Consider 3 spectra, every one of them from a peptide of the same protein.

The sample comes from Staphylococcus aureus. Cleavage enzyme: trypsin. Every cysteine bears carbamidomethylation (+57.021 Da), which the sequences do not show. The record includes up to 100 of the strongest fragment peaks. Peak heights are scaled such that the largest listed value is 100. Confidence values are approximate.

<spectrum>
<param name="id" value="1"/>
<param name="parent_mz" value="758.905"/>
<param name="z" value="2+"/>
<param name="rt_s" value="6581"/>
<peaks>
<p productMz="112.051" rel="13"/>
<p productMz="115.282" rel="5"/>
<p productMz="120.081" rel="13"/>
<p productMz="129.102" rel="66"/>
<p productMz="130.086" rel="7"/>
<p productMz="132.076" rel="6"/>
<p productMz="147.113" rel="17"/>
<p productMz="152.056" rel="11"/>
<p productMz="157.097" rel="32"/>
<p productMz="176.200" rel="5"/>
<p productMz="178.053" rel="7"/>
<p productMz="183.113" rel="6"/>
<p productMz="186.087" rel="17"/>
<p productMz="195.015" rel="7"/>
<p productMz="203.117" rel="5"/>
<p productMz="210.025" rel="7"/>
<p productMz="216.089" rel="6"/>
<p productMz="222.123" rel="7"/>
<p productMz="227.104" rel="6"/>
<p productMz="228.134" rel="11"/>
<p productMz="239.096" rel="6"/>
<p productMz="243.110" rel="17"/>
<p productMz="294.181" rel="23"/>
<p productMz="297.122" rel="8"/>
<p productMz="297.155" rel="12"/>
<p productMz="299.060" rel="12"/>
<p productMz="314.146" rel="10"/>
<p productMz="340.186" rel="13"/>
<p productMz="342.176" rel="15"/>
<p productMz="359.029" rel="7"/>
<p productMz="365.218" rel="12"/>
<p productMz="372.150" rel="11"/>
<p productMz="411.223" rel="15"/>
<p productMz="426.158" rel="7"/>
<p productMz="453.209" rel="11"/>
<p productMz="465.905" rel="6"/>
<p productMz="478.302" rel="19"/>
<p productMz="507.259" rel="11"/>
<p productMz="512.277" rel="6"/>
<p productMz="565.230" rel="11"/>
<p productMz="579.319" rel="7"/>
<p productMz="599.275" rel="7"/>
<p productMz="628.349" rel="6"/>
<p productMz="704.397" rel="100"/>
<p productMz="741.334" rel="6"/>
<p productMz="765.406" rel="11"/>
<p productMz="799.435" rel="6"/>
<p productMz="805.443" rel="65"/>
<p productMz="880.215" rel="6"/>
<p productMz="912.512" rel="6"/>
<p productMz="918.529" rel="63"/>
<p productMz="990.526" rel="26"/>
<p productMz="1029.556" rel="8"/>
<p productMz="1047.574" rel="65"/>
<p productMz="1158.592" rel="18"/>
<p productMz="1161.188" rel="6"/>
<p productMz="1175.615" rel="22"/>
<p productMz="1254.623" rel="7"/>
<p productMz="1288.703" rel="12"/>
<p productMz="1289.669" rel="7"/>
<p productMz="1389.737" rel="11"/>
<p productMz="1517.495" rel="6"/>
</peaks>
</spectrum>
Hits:
  GVANQELTPELAFK	firm, 99%
Peak labels:
m/z 120.081: imm F
m/z 129.102: a2
m/z 130.086: y1-NH3
m/z 147.113: y1
m/z 157.097: b2
m/z 186.087: AN internal
m/z 227.104: PE internal
m/z 228.134: b3
m/z 243.110: NQ internal
m/z 294.181: y2
m/z 314.146: ANQ internal
m/z 340.186: PEL internal
m/z 342.176: b4
m/z 365.218: y3
m/z 372.150: NQE internal
m/z 411.223: PELA internal
m/z 453.209: b5-NH3
m/z 478.302: y4
m/z 579.319: y10-H2O 2+
m/z 599.275: b6
m/z 704.397: y6
m/z 805.443: y7
m/z 918.529: y8
m/z 1029.556: y9-H2O
m/z 1047.574: y9
m/z 1158.592: y10-NH3
m/z 1289.669: y11

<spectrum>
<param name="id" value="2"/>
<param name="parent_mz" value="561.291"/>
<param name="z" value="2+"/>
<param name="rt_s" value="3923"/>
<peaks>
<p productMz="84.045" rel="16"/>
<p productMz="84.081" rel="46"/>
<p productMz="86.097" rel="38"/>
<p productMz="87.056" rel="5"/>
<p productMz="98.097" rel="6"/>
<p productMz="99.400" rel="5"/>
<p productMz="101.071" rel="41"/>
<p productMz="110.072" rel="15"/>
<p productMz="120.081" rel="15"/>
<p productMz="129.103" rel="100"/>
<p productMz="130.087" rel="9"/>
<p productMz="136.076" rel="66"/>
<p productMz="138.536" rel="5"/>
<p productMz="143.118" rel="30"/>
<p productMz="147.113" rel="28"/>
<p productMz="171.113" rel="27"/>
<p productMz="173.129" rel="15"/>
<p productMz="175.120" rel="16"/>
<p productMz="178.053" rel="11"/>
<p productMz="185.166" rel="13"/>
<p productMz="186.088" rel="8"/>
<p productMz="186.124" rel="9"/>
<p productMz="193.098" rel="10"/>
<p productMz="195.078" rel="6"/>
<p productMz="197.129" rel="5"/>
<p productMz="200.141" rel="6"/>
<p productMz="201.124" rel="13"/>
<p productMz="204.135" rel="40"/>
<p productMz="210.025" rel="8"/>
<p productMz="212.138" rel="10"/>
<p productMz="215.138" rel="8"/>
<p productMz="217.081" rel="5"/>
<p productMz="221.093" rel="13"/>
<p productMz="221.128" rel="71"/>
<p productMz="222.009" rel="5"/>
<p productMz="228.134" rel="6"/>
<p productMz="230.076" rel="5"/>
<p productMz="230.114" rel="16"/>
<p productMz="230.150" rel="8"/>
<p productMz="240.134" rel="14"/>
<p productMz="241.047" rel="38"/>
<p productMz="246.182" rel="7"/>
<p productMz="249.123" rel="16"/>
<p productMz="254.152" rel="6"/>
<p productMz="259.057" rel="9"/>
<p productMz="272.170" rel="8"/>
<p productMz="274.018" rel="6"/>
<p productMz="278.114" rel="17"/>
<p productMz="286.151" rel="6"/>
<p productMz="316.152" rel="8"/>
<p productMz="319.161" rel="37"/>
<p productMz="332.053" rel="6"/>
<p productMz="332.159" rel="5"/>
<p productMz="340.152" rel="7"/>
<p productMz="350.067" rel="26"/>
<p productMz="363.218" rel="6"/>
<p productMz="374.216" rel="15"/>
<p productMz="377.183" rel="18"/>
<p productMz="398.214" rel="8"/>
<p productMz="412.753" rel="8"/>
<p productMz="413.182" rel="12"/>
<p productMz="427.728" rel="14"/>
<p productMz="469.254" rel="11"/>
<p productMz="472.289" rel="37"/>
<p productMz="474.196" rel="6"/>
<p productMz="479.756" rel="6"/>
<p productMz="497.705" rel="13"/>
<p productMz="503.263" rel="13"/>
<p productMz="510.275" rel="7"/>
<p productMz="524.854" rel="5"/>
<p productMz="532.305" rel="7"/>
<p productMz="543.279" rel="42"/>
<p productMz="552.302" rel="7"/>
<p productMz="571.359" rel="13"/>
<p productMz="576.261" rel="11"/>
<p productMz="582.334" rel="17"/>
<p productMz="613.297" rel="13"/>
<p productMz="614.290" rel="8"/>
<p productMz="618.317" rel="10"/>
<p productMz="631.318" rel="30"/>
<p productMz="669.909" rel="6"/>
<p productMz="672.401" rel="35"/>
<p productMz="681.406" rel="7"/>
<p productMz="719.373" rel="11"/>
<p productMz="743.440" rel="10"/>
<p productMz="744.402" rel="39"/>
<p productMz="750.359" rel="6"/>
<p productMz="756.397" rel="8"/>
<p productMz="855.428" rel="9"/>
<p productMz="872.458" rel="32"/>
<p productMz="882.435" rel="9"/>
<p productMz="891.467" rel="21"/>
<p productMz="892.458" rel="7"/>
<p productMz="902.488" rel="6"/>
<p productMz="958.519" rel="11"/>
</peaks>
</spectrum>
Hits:
  YGGYVLAHNK	firm, 98%
Peak labels:
m/z 84.081: imm K-NH3
m/z 86.097: imm L/I
m/z 87.056: imm N
m/z 110.072: imm H
m/z 129.103: y1-H2O
m/z 130.087: y1-NH3
m/z 136.076: imm Y
m/z 147.113: y1
m/z 193.098: a2
m/z 221.093: b2
m/z 278.114: b3
m/z 398.214: y3
m/z 469.254: y4
m/z 479.756: y9 2+
m/z 582.334: y5
m/z 681.406: y6
m/z 958.519: y9
Further peaks fit a co-eluting peptide: TFQLQEAQR/2 at m/z 560.79, with y1 175.120, b2 249.123, y3 374.216, b3 377.183, y5 631.318, y6 744.402, y7 872.458

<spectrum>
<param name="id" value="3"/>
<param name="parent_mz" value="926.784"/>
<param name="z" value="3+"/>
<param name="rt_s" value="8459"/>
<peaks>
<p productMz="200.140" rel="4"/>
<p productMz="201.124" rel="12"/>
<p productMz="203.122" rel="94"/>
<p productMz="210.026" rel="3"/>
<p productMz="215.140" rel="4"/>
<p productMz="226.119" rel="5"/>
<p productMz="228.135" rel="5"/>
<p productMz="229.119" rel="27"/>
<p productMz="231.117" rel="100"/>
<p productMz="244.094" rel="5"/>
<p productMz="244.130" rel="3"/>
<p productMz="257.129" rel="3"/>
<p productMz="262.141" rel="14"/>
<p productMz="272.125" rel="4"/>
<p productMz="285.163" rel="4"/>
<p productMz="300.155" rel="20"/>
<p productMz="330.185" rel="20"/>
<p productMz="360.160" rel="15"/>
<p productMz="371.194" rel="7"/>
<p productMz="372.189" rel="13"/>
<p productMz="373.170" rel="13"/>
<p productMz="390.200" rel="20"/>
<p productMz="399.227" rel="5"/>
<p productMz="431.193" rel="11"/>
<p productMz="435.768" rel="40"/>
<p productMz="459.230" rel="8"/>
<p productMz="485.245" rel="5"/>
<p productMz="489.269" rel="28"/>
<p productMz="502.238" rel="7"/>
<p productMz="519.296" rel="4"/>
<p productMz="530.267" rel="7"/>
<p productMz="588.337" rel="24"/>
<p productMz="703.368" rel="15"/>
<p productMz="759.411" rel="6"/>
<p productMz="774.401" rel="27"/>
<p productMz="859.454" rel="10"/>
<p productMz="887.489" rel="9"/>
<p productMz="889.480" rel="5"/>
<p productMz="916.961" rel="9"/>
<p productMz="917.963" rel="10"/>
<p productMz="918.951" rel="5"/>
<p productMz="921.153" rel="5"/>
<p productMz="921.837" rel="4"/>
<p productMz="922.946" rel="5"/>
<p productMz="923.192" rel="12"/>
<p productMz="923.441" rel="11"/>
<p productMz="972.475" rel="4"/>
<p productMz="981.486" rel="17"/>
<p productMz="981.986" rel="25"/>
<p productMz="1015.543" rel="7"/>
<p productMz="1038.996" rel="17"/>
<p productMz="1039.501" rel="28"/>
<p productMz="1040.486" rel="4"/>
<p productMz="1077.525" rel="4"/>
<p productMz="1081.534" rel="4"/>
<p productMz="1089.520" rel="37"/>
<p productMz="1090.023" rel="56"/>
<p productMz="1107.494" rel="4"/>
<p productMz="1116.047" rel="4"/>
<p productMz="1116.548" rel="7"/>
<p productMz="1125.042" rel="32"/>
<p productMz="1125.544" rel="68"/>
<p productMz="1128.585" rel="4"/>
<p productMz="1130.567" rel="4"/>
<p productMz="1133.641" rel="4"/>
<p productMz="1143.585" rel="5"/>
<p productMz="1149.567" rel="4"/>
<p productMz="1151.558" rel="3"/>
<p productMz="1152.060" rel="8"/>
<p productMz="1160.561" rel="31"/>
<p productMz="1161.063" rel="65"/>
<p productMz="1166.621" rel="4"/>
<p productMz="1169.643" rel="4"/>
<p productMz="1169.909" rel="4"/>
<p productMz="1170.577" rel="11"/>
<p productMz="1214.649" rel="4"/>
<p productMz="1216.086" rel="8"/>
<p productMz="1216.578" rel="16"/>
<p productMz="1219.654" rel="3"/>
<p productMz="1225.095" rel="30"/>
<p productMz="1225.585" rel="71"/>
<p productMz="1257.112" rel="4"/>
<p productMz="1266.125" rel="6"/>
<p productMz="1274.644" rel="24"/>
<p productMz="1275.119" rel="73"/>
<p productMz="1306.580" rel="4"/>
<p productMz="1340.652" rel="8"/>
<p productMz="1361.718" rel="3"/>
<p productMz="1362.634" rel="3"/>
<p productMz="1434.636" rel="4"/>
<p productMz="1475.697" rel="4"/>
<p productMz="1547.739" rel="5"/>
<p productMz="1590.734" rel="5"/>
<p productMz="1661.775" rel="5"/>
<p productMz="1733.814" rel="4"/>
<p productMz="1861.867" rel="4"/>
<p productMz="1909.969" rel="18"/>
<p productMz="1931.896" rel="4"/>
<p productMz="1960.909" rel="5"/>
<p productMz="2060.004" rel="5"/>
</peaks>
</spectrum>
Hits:
  VMVEAATDEDAERFAQQIADVVQDK	firm, 99%
Peak labels:
m/z 200.140: VQ-CO internal
m/z 201.124: VE-CO internal
m/z 203.122: a2
m/z 228.135: VQ internal
m/z 229.119: VE internal
m/z 231.117: b2
m/z 244.094: QD internal
m/z 244.130: y2-H2O
m/z 262.141: y2
m/z 272.125: EAA internal
m/z 300.155: VEA internal
m/z 330.185: b3
m/z 360.160: MVE internal
m/z 371.194: VEAA internal
m/z 372.189: y3-H2O
m/z 373.170: y3-NH3
m/z 390.200: y3
m/z 399.227: IADV internal
m/z 459.230: b4
m/z 489.269: y4
m/z 530.267: b5
m/z 588.337: y5
m/z 703.368: y6
m/z 759.411: y13 2+
m/z 774.401: y7
m/z 859.454: y15 2+
m/z 887.489: y8
m/z 916.961: y16 2+
m/z 972.475: y17-H2O 2+
m/z 981.486: y17 2+
m/z 981.986: y17 2+ iso1
m/z 1015.543: y9
m/z 1038.996: y18 2+
m/z 1039.501: y18 2+ iso1
m/z 1089.520: y19 2+
m/z 1090.023: y19 2+ iso1
m/z 1116.047: y20-H2O 2+
m/z 1116.548: y20-H2O 2+ iso1
m/z 1125.042: y20 2+
m/z 1125.544: y20 2+ iso1
m/z 1151.558: y21-H2O 2+
m/z 1152.060: y21-NH3 2+
m/z 1160.561: y21 2+
m/z 1161.063: y21 2+ iso1
m/z 1214.649: y11
m/z 1216.086: y22-H2O 2+
m/z 1216.578: y22-NH3 2+
m/z 1225.095: y22 2+
m/z 1361.718: y12

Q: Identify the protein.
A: Phosphoglucosamine mutase (glmM, P65704).

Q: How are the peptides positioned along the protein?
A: GVANQELTPELAFK (12-25), YGGYVLAHNK (29-38), VMVEAATDEDAERFAQQIADVVQDK (422-446).

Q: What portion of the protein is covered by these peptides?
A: The protein has 451 residues and they cover 49 of them (11%).